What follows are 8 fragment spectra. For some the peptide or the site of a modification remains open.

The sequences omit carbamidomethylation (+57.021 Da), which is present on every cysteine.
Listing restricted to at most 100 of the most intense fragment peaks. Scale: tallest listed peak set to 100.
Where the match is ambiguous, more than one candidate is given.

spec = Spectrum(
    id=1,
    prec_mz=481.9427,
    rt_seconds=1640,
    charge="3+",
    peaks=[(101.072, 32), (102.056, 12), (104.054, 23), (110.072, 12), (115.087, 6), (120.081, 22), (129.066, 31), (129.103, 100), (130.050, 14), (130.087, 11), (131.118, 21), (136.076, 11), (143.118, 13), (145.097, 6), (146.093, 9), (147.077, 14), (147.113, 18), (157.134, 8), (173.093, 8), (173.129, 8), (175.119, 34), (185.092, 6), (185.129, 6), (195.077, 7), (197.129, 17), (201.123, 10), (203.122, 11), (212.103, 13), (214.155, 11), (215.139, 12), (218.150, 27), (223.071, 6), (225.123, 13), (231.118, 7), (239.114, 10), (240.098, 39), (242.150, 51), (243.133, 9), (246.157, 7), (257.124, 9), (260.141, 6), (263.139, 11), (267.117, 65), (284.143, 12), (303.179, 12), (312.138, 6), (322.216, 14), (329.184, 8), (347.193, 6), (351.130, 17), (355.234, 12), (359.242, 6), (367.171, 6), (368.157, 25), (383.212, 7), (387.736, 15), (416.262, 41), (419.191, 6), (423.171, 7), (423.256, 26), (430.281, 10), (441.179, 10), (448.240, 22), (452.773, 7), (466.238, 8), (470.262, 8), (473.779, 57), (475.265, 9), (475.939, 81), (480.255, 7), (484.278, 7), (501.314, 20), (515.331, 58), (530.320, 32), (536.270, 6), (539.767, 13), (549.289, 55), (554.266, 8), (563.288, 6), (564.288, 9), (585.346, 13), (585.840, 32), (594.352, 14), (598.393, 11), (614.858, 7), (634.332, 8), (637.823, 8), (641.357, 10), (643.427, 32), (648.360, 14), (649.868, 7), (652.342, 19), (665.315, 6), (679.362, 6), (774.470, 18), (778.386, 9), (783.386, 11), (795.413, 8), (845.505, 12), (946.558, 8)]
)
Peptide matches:
- QQQLTAMKVLQR (0.50)
- QQQLTAMKVIQR (0.50)
The I/L forms fit the peaks equally well.
Precursor neutral mass: 1442.806 Da
Fragment assignments (first sequence):
precursor-H2O(3+): 475.94
y4: 515.33
y8(2+): 473.78
internal-QL: 242.15
y3: 416.26
b2-NH3: 240.10
y1: 175.12
y10-NH3(2+): 585.84
y5: 643.43
a1: 101.07
y9(2+): 530.32
y7(2+): 423.26
b3-NH3: 368.16
M immonium: 104.05
b6-H2O: 652.34
y6: 774.47
internal-LT-H2O: 197.13
y6(2+): 387.74
y10(2+): 594.35
y5(2+): 322.22
y10-H2O(2+): 585.35
internal-LT: 215.14
y2: 303.18
y7: 845.51
internal-QL-CO: 214.16
b7-H2O: 783.39
b2-H2O: 239.11
b2: 257.12
y8: 946.56
internal-TA: 173.09
y11-NH3(2+): 649.87
b4-H2O: 480.26
internal-TA-CO: 145.10
b3-H2O: 367.17

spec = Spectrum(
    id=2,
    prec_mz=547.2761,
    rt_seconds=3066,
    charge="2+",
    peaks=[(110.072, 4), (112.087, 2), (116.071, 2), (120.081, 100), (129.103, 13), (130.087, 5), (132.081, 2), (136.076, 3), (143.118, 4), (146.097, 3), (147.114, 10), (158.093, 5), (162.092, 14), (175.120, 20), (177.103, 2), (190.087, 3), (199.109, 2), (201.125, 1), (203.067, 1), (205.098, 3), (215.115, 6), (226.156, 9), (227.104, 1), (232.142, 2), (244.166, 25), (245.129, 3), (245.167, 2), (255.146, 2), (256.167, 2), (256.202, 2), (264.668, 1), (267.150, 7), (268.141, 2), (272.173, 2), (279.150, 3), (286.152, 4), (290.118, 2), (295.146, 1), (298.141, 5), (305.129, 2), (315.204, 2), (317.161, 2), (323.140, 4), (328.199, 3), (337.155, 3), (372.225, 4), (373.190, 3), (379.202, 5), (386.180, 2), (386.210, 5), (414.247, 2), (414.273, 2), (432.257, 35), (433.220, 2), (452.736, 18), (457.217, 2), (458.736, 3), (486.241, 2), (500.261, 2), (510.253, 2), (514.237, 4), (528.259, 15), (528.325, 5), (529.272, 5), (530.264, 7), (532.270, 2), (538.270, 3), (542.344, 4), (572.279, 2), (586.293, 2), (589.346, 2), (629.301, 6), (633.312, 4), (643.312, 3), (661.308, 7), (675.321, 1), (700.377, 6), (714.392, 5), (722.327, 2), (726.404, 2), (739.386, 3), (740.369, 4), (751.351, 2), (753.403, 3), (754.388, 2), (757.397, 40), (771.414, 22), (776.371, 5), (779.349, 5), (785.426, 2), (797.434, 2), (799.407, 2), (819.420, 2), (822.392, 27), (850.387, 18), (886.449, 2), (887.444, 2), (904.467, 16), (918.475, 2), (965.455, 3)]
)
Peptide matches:
- (ac)-FFGGDRGAPK (0.99)
Precursor neutral mass: 1092.538 Da
Fragment assignments:
F immonium: 120.08
y8: 757.40
a8: 822.39
y2: 244.17
b8: 850.39
y9(2+): 452.74
y9: 904.47
a1: 162.09
y1-H2O: 129.10
y1: 147.11
y2-H2O: 226.16
y7: 700.38
y1-NH3: 130.09
y5: 528.33
b7: 779.35
y8(2+): 379.20
y8-NH3: 740.37
y4: 372.23
b1: 190.09
y8-H2O: 739.39
internal-FG: 205.10
precursor-H2O(2+): 538.27
b2: 337.16
R-NH3 immonium: 112.09
b6: 722.33
y9-NH3: 887.44
internal-GGDR: 386.18
a7: 751.35
y9-H2O: 886.45
y3: 315.20
internal-FG-CO: 177.10
y5(2+): 264.67

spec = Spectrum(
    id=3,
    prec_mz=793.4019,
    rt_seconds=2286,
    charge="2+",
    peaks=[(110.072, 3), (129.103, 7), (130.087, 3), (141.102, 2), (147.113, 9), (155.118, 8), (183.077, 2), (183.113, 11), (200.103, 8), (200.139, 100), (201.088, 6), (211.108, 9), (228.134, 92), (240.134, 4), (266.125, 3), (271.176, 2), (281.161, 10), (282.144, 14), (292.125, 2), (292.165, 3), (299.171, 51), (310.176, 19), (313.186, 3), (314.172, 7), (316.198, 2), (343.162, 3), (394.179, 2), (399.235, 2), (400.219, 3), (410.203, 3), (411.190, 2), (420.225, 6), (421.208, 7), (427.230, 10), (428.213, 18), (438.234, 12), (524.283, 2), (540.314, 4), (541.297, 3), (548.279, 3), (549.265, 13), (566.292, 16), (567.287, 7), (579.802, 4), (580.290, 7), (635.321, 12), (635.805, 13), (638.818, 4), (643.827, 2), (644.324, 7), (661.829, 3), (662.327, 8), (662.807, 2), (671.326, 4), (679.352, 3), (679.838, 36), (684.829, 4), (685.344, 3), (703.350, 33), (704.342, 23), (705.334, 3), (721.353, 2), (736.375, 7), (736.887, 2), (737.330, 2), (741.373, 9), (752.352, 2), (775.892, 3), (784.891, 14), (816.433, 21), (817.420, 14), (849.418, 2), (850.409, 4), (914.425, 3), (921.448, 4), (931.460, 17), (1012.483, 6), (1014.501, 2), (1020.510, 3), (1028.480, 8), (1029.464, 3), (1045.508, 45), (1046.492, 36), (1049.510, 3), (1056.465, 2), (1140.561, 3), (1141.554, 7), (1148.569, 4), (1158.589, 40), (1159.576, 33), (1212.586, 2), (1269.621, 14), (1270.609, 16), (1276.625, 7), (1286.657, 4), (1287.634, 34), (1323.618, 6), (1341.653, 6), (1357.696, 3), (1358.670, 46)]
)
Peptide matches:
- NLAQLN(deam)DIHQQYK (0.70)
- NLAQ(deam)LNDIHQQYK (0.25)
The peaks do not settle the modification site.
Precursor neutral mass: 1584.789 Da
Fragment assignments (first sequence):
a2: 200.14
b2: 228.13
b3: 299.17
y11: 1358.67
y8: 1046.49
y11(2+): 679.84
y10: 1287.63
y9: 1159.58
y5: 703.35
y6: 816.43
y2: 310.18
internal-AQLN(deam): 428.21
y7: 931.46
y10-NH3: 1270.61
y4: 566.29
y10-H2O: 1269.62
precursor-NH3(2+): 784.89
b3-NH3: 282.14
y4-NH3: 549.27
y10-NH3(2+): 635.81
y3: 438.23
y10-H2O(2+): 635.32
b4: 427.23
b3-H2O: 281.16
y1: 147.11
b2-NH3: 211.11
y8-H2O: 1028.48
internal-AQ: 200.10
y3-NH3: 421.21
y12(2+): 736.38
y9-H2O: 1141.55
b11: 1276.63
y9(2+): 580.29
y10(2+): 644.32
y1-H2O: 129.10
y11-NH3: 1341.65
y3-H2O: 420.23
b5: 540.31
b10: 1148.57
y11-NH3(2+): 671.33
b11(2+): 638.82
H immonium: 110.07
internal-HQ: 266.13
y1-NH3: 130.09
y2-H2O: 292.17
y4-H2O: 548.28
b9: 1020.51
b4-NH3: 410.20
internal-LAQ: 313.19
y8-NH3: 1029.46
a3: 271.18
b7-H2O: 752.35
a4: 399.24

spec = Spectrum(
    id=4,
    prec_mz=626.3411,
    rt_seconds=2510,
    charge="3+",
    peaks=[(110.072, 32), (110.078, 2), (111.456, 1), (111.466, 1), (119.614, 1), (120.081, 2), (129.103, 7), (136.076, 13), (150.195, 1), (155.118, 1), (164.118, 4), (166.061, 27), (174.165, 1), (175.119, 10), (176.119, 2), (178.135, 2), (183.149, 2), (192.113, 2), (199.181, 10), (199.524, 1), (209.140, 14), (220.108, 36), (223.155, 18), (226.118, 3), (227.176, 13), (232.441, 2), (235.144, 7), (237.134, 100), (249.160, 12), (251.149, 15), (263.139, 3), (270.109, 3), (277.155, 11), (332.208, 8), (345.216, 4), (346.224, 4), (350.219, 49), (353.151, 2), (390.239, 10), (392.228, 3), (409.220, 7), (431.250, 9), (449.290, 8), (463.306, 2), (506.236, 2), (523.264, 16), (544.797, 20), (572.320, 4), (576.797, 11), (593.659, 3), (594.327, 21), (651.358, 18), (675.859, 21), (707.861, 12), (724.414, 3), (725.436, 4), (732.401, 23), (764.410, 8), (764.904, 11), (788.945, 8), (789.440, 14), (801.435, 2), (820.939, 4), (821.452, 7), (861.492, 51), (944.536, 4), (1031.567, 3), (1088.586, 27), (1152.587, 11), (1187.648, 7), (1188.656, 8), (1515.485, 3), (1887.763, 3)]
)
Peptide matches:
- VHILYVGSM(ox)PLKNSFR (0.99)
Precursor neutral mass: 1876.001 Da
Fragment assignments:
b2: 237.13
y7: 861.49
b3: 350.22
H immonium: 110.07
y10-CH4SO: 1088.59
y13-CH4SO(2+): 732.40
y12-CH4SO(2+): 675.86
y10-CH4SO(2+): 544.80
internal-HI-CO: 223.16
y5: 651.36
y4: 523.26
internal-HI: 251.15
y14-CH4SO(2+) 13C: 789.44
a2: 209.14
Y immonium: 136.08
internal-IL: 227.18
y12(2+): 707.86
internal-LY-CO: 249.16
internal-LY: 277.16
y10(2+): 576.80
y10: 1152.59
internal-ILY: 390.24
y1: 175.12
internal-IL-CO: 199.18
y7(2+): 431.25
y14-CH4SO(2+): 788.95
y11-CH4SO 13C: 1188.66
b3-H2O: 332.21
y13(2+): 764.41
y11-CH4SO: 1187.65
internal-YV-CO: 235.14
y3: 409.22
y8-CH4SO: 944.54
y14(2+): 820.94
b6: 725.44
y9-CH4SO: 1031.57
internal-YV: 263.14
F immonium: 120.08
y4-NH3: 506.24
b4: 463.31

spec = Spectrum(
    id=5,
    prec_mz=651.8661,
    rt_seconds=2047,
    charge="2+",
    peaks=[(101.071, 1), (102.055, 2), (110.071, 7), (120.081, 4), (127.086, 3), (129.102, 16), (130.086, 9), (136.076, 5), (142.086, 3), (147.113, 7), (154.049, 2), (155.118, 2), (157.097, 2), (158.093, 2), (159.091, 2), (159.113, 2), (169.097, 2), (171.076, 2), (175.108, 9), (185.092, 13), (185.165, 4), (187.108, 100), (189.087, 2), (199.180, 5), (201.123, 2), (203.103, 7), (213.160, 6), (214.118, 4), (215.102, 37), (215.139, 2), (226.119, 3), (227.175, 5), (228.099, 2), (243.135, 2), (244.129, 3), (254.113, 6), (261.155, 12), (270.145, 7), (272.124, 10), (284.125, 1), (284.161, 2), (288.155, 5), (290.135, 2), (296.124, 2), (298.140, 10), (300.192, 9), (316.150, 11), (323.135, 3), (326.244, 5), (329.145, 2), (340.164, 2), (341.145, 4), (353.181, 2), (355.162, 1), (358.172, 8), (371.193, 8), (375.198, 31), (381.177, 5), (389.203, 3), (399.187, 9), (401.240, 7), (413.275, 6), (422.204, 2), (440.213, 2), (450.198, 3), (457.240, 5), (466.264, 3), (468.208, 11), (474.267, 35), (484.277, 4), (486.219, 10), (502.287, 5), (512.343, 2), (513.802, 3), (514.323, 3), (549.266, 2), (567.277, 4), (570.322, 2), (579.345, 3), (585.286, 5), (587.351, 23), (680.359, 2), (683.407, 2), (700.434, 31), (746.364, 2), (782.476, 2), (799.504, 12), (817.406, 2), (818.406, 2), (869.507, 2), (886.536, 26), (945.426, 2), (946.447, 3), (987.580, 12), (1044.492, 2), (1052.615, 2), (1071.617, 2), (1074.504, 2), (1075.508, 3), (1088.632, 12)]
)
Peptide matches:
- DVTTSVLIVNNK (0.99)
Precursor neutral mass: 1301.718 Da
Fragment assignments:
a2: 187.11
b2: 215.10
y4: 474.27
y3: 375.20
y6: 700.43
y8: 886.54
y5: 587.35
y1-H2O: 129.10
internal-TT-H2O: 185.09
y9: 987.58
y2: 261.16
y7: 799.50
y10: 1088.63
b3: 316.15
b3-H2O: 298.14
internal-TTS-H2O: 272.12
b5-H2O: 486.22
internal-SVL: 300.19
b4-H2O: 399.19
y1-NH3: 130.09
internal-TT-CO: 175.11
y3-NH3: 358.17
internal-TSVL: 401.24
internal-TT: 203.10
y1: 147.11
internal-VL: 213.16
internal-SVLI: 413.28
b6-H2O: 585.29
a3: 288.16
internal-LI: 227.18
y4-NH3: 457.24
internal-LI-CO: 199.18
internal-VLI: 326.24
internal-VL-CO: 185.17
internal-VN: 214.12
y2-NH3: 244.13
internal-VTTS: 389.20
y8-NH3: 869.51
y5-NH3: 570.32
internal-TS-H2O: 171.08
internal-TTS: 290.14
y7-NH3: 782.48
internal-TS: 189.09
internal-VT: 201.12
y6-NH3: 683.41

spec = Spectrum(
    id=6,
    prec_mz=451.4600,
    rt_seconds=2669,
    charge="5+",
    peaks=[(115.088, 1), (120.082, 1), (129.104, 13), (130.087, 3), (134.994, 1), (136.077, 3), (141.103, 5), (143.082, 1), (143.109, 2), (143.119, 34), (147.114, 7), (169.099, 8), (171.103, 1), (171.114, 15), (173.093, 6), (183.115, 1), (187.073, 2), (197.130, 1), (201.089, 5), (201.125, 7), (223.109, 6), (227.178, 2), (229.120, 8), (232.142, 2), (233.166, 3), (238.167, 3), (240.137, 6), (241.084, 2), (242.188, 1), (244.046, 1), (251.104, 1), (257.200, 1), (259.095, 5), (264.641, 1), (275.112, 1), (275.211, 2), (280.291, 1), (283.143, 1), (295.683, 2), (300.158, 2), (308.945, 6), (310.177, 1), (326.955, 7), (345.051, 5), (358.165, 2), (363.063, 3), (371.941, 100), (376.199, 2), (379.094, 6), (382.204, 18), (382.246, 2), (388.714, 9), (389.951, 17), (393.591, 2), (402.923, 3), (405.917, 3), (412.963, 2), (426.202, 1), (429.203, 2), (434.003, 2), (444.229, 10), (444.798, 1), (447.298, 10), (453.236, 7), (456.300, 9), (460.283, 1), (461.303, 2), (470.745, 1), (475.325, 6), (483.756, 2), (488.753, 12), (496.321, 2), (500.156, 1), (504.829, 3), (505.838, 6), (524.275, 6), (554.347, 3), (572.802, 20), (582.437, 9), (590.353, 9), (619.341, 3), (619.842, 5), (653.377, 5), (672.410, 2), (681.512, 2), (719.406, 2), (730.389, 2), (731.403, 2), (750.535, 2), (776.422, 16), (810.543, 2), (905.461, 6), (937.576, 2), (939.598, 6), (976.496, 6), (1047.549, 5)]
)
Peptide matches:
- AVEEVKKLLVPAAEGEDSLKK (0.90)
Precursor neutral mass: 2252.264 Da
Fragment assignments:
a2: 143.12
y11(2+): 572.80
y11(3+): 382.20
y7: 776.42
b2: 171.11
y1-H2O: 129.10
y9(2+): 488.75
y8-H2O(2+): 444.23
y5: 590.35
y7(2+): 388.71
y1: 147.11
y8(2+): 453.24
y10(2+): 524.28
y4: 475.33
y8: 905.46
internal-PAA: 240.14
y9: 976.50
y10: 1047.55
y4(2+): 238.17
b11(3+): 402.92
y1-NH3: 130.09
b4: 429.20
internal-VEE: 358.17
y6: 719.41
b3: 300.16
y2: 275.21
y5(2+): 295.68
internal-PAAEG: 426.20
y2-H2O: 257.20

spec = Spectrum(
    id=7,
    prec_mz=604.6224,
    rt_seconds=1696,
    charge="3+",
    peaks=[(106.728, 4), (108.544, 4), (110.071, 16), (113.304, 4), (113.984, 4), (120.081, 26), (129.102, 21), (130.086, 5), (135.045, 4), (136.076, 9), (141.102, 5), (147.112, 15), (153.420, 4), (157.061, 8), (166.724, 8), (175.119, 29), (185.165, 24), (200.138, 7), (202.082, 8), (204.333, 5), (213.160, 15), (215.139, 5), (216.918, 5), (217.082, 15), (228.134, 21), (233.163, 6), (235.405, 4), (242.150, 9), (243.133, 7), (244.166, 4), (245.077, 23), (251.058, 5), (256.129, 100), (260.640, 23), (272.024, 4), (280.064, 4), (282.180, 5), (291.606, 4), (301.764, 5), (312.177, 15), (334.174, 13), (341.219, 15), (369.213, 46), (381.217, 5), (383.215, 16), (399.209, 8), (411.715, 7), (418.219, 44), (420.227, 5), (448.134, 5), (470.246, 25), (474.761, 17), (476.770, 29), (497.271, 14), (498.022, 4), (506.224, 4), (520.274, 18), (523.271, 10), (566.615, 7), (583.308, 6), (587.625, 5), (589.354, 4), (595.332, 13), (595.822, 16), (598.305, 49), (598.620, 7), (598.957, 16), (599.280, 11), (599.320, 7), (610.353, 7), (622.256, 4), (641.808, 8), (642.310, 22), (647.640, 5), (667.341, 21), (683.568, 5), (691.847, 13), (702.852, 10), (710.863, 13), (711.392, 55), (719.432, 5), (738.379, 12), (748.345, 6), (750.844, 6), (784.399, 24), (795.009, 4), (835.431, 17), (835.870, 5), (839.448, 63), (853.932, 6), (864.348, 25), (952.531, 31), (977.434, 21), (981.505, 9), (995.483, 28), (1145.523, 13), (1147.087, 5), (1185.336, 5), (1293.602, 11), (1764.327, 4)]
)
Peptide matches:
- DEFSGRGDLPAFHAHR (0.99)
Precursor neutral mass: 1810.845 Da
Fragment assignments:
y7(2+): 418.22
y1: 175.12
F immonium: 120.08
b8: 864.35
y14(2+): 784.40
y4(2+): 260.64
b2: 245.08
y5: 667.34
b9: 977.43
y4: 520.27
y8(2+): 474.76
y7: 835.43
H immonium: 110.07
y3: 383.22
y2: 312.18
a2: 217.08
y13(2+): 710.86
y5(2+): 334.17
b11: 1145.52
y6: 738.38
y9-H2O(2+): 523.27
precursor-H2O(3+): 598.62
b14(2+): 750.84
internal-LPA: 282.18

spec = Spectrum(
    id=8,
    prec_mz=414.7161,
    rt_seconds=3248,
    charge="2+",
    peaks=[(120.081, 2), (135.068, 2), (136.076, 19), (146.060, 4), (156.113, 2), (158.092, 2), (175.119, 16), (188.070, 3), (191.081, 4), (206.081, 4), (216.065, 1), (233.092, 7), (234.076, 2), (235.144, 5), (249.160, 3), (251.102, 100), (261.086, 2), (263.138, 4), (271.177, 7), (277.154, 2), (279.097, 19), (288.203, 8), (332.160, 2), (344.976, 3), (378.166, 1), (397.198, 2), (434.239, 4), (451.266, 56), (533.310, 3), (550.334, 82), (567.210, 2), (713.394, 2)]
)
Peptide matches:
- DYVYLR (0.99)
Precursor neutral mass: 827.418 Da
Fragment assignments:
a2: 251.10
y4: 550.33
y3: 451.27
b2: 279.10
Y immonium: 136.08
y1: 175.12
y2: 288.20
y2-NH3: 271.18
internal-YV-CO: 235.14
internal-YV: 263.14
y3-NH3: 434.24
internal-YL-CO: 249.16
y4-NH3: 533.31
b2-H2O: 261.09
internal-YL: 277.15
y1-NH3: 158.09
y5: 713.39
b3: 378.17

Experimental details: Organism of origin: Homo sapiens. Protein cleavage by trypsin. Fragmented by HCD.